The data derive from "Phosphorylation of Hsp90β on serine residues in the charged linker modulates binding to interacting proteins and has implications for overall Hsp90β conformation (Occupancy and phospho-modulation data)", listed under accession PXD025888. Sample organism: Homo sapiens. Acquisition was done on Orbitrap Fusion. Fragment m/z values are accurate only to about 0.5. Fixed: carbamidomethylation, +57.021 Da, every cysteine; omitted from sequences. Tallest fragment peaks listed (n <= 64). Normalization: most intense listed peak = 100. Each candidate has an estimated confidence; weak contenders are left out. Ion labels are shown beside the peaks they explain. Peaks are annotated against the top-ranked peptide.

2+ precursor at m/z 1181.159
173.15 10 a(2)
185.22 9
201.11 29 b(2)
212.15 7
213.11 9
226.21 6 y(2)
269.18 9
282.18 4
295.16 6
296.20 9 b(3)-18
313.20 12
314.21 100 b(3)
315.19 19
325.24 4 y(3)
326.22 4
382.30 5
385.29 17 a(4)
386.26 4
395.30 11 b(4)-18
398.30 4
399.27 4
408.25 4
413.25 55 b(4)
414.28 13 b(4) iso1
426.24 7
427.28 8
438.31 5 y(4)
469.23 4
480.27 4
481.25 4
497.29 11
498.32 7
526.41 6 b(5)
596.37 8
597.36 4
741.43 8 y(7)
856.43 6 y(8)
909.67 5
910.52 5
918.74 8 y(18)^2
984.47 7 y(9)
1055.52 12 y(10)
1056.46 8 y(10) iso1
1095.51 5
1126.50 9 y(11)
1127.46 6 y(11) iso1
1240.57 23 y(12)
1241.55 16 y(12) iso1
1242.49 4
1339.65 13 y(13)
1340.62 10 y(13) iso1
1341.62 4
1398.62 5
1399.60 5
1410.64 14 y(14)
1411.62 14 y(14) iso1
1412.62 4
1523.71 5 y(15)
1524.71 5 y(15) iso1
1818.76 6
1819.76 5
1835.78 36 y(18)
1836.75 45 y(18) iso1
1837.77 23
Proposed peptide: SLLVIPNTLAVNAAQDSTDLVAK[Label:13C(6)15N(2)]
Conf.: confident
Mods: a heavy SILAC label on K23; Chemical formula: C97[13C]6H177N25[15N]2O35; Protein's organism: Homo sapiens; Observed mass: 2360.303 Da; Residues whose order the peaks leave open: S1-L2, P6-T8, S17-D19, A22-K23